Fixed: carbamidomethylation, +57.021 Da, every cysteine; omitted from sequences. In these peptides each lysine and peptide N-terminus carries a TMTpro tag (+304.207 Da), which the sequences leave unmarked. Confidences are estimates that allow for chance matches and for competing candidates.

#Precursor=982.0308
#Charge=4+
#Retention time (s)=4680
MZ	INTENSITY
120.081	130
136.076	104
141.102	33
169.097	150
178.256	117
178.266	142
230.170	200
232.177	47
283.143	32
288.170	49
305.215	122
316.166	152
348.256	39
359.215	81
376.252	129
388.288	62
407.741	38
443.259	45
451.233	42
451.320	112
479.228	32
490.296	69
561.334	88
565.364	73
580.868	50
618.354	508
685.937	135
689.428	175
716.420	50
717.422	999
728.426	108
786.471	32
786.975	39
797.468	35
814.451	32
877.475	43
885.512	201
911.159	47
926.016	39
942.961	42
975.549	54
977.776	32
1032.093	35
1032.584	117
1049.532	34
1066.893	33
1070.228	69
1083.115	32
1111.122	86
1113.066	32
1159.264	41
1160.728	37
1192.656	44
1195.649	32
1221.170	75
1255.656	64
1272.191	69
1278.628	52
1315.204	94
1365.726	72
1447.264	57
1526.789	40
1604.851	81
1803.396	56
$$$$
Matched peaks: 451.32 y1 +K | 565.36 y2 +N | 728.43 y3 +Y | 1160.73 y4 +K | 580.87 y4++ | 685.94 y6++ +PI | 786.47 y9++ +GGS | 926.02 y11++ +QE[Cation:Na] | 975.55 y12++ +V | 1032.09 y13++ +L | 1111.12 y15++ +GT | 1192.66 y16++ +Y | 1221.17 y17++ +G | 814.45 y17+++ | 1315.20 y19++ +ST | 1365.73 y20++ +T | 1447.26 y21++ +Y | 1604.85 y24++ +PAF | 1070.23 y24+++ | 376.25 b1 +A | 490.30 b3 +GG | 561.33 b4 +A | 618.35 b5 +G | 717.42 b6 +V | 885.51 b8 +PA | 1032.58 b9 +F | 1195.65 b10 +Y | 348.26 a1 | 689.43 a6 | 977.78 p-NH3++++ | 141.10 internal-PA-CO | 169.10 internal-PA | 316.17 internal-PAF | 479.23 internal-PAFY | 120.08 immonium F | 136.08 immonium Y | 305.22 intact tag | 786.98 y9++ isotope
Candidates:
- AGGAGVPAFYTSTGYGTLVQEGGSPIKYNK with a sodium ion in place of a proton (+21.982 Da) (unlocalised) (fairly high, 90%)
Neutral mass: 3924.094 Da

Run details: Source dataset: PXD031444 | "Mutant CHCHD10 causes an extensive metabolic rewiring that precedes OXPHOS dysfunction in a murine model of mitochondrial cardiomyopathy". Sample species: Mus musculus. Conditions of this sample: material: heart. Proteins were cut into peptides with trypsin. Fragment spectra were generated by HCD and measured on Orbitrap Fusion Lumos.